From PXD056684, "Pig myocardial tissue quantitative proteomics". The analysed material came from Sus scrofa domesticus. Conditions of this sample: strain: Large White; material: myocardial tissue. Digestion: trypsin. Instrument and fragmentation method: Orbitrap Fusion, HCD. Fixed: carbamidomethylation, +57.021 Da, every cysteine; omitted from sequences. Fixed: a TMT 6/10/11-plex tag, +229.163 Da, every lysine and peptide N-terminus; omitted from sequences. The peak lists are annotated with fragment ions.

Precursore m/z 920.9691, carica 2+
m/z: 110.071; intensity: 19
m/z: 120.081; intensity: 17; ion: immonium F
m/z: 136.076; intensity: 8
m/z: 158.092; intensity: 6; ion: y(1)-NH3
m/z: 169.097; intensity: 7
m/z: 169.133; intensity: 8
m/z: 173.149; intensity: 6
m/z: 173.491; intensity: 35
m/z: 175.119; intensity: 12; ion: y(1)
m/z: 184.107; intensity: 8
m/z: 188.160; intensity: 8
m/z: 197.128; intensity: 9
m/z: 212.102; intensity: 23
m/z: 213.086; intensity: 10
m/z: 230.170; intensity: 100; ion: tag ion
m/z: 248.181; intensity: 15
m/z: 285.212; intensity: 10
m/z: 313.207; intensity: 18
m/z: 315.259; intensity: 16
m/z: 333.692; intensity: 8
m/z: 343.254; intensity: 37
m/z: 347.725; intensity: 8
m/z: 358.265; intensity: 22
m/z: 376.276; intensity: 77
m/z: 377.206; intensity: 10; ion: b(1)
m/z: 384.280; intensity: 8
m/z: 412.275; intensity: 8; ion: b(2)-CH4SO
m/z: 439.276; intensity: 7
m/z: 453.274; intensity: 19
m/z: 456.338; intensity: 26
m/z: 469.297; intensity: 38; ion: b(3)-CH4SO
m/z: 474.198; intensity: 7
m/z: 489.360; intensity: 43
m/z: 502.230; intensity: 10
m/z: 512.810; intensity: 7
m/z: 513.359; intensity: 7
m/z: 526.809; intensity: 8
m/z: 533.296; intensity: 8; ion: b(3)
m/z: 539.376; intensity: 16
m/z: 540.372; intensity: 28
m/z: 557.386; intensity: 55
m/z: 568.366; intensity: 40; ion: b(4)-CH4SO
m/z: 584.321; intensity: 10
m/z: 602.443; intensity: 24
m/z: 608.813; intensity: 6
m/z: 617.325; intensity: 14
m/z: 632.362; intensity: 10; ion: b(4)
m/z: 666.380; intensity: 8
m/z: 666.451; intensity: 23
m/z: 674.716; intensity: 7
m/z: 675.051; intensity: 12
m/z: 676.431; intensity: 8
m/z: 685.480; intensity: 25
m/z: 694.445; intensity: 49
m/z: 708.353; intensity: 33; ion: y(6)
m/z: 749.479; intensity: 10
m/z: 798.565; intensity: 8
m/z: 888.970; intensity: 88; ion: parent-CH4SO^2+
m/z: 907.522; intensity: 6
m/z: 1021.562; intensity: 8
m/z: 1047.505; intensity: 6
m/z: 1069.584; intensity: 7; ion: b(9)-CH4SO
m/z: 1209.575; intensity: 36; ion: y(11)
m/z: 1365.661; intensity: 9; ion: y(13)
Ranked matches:
1) M(ox)VGVPAAFDMMLTGR, 90%
Modifications: oxidation on M1
Formula: C77[13C]4H134N19[15N]O22S3
Monoisotopic mass: 1839.9248 Da
Matched intensity: 34%
Backbone bonds with an ion: 6 of 14
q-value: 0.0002
Order not shown by the fragments: P5-D9, M10-G14